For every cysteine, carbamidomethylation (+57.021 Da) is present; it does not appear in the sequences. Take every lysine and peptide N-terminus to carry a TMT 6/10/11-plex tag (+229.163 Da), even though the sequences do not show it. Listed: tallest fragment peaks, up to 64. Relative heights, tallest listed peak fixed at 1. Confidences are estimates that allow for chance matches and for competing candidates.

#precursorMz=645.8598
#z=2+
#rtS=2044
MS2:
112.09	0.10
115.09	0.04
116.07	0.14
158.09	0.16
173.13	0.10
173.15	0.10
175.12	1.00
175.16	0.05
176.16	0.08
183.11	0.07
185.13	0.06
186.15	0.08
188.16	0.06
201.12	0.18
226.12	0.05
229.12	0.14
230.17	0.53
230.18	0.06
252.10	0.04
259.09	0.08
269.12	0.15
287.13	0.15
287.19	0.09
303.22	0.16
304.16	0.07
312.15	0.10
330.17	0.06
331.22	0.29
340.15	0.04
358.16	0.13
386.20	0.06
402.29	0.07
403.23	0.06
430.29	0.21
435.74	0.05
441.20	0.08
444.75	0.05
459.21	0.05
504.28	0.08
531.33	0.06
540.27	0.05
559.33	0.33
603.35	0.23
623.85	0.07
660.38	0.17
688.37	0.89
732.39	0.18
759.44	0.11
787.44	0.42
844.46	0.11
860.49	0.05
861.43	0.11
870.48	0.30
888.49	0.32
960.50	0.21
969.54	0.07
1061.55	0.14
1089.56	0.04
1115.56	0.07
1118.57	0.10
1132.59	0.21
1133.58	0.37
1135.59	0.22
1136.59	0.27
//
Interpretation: TVEEVTVER, 99%
Mods: only the fixed ones
Mass error: +1.6 ppm
Matched intensity: 72%
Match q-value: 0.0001
Observed mass: 1289.705 Da
Stretches of unproven order: none
Fragment matches: 175.12: y1, 304.16: y2, 403.23: y3, 504.28: y4, 603.35: y5, 732.39: y6, 861.43: y7, 960.50: y8, 331.22: b1, 430.29: b2, 559.33: b3, 688.37: b4, 787.44: b5, 888.49: b6, 158.09: y1-NH3, 287.13: y2-NH3, 386.20: y3-NH3, 870.48: b6-H2O, 969.54: b7-H2O, 303.22: a1, 402.29: a2, 531.33: a3, 660.38: a4, 759.44: a5, 860.49: a6, 173.13: internal VT-CO, 183.11: internal VT-H2O, 201.12: internal VT, 229.12: internal VE, 259.09: internal EE, 312.15: internal EVT-H2O, 330.17: internal EVT, 340.15: internal VEE-H2O, 358.16: internal VEE, 459.21: internal EEVT, 112.09: imm R-NH3, 230.17: intact tag

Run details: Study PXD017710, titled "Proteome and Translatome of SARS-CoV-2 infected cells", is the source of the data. The sample was sourced from Homo sapiens. Sample conditions: run type: fraction series; material: cells; fraction: 1. Protease for the digest: trypsin. MS/MS on Q Exactive HF, fragmentation by HCD.